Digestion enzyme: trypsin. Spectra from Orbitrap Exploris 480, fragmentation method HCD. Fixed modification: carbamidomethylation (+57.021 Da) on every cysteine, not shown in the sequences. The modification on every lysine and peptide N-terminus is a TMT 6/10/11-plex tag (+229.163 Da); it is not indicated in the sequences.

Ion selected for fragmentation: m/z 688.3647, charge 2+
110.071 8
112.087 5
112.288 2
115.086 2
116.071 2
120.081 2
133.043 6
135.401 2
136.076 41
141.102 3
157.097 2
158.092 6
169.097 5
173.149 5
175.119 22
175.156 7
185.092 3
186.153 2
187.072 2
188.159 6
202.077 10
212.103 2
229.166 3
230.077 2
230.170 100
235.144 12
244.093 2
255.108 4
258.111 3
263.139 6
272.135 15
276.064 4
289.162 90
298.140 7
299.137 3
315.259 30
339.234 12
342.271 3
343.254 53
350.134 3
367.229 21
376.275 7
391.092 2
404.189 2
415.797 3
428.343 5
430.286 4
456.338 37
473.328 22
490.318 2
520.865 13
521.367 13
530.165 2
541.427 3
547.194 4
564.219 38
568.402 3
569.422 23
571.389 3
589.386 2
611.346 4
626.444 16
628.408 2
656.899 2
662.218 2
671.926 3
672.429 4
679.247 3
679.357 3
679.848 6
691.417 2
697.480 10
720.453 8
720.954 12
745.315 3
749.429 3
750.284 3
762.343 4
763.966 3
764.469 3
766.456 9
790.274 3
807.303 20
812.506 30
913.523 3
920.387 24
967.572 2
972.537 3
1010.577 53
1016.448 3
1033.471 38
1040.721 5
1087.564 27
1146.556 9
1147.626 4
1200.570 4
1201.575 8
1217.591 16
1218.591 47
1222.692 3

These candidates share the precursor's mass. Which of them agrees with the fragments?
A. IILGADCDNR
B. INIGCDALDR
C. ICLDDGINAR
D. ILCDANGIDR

A; IILGADCDNR. Matched b and y ions per candidate: 17 for A, 3 for B, 3 for C and 5 for D.

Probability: 99%
Assignments:
112.087: immonium R-NH3
133.043: immonium C(cam)
158.092: y1-NH3
175.119: y1
187.072: internal AD
230.077: internal DN
230.170: intact tag
244.093: internal GAD
272.135: y2-NH3
276.064: internal DC
289.162: y2
315.259: a1
343.254: b1
391.092: internal DCD
404.189: y3
428.343: a2
456.338: b2
541.427: a3
547.194: y4-NH3
564.219: y4
569.422: b3
626.444: b4
662.218: y5-NH3
679.247: y5
679.357: parent-H2O 2+
679.848: parent-NH3 2+
697.480: b5
750.284: y6
790.274: y7-NH3
807.303: y7
812.506: b6
920.387: y8
972.537: b7
1016.448: y9-NH3
1033.471: y9
1087.564: b8